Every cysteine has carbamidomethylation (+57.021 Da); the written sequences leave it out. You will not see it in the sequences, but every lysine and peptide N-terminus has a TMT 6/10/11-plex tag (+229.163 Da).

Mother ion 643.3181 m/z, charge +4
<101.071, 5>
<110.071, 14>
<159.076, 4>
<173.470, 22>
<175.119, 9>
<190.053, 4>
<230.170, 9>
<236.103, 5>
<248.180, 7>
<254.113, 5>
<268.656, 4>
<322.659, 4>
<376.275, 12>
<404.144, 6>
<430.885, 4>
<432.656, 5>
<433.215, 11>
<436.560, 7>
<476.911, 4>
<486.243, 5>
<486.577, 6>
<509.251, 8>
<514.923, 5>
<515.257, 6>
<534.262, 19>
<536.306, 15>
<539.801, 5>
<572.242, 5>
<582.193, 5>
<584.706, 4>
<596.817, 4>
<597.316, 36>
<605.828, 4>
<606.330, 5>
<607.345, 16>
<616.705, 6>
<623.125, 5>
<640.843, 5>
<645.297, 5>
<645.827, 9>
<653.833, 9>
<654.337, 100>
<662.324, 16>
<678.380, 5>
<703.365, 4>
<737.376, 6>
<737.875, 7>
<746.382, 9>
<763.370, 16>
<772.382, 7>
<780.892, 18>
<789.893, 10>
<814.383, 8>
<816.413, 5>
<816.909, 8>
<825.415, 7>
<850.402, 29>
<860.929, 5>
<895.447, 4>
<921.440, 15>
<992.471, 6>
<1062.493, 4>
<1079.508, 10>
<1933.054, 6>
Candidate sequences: {"SHNRPASVDNPSSAASTQTGNSR": "99%"}
Formula: C99[13C]4H169N36[15N]O40
Cleavages seen: 12 of 22
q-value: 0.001
Protein: PhoD-like phosphatase domain-containing protein (CTHT_0060160, G0SEY7)
Position in protein: 741-763
Order not fixed by the main ion series: S1-V8, P11-S12, G20-S22
Explained peaks:
ion	m/z
Q immonium	101.071
H immonium	110.071
int. AS	159.076
y1	175.119
whole tag	230.170
y6-H2O++	322.659
y4	433.215
b10+++	436.560
y5	534.262
b8++	539.801
b9++	597.316
y6-NH3	645.297
b10-NH3++	645.827
b10++	654.337
y6	662.324
b12-H2O++	737.376
b12-H2O++ isotope	737.875
b12++	746.382
y7	763.370
b13-H2O++	780.892
b13++	789.893
b14-H2O++	816.413
b14-NH3++	816.909
b14++	825.415
y8	850.402
b15++	860.929
b16-H2O++	895.447
y9	921.440
y10	992.471
y11	1079.508

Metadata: Species: Thermochaetoides thermophila. Recorded for this sample: strain: CGMCC 3.17990; material: mycelium; medium: CCM medium; time: 3 days growth; temperature: 30, 50 and 55 °C mixed in one TMT set; fraction: 1. The proteins had been digested by trypsin. For these measurements the instrument was Q Exactive Plus and fragmentation was done by HCD.